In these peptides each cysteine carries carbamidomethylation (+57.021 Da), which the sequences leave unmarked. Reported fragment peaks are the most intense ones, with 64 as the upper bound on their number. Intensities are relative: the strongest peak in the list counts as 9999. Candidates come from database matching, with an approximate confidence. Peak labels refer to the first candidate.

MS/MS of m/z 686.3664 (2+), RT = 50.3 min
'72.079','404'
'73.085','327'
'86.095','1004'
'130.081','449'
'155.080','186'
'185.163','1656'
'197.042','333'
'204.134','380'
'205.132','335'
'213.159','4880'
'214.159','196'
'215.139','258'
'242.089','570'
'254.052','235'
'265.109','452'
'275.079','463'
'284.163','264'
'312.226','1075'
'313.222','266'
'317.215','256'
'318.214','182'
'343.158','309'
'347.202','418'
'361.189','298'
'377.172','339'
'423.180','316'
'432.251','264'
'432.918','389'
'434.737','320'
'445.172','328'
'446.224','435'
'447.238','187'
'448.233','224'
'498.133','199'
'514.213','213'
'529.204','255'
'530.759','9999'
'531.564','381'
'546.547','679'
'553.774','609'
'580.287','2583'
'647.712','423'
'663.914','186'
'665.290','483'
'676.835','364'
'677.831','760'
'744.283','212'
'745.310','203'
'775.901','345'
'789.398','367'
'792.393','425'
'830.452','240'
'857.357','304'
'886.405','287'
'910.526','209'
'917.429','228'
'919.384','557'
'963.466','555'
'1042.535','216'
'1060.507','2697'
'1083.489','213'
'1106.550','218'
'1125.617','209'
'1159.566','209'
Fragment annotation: nothing assigned
Interpretation: no confident match
Neutral mass: 1370.718 Da

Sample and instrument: Organism(s): Morus alba. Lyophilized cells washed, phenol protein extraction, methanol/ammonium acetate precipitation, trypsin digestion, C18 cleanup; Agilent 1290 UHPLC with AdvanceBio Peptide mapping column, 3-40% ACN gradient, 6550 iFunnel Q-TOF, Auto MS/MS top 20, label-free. enzyme=trypsin. Measured on 6550 iFunnel Q-TOF LC/MS (CID).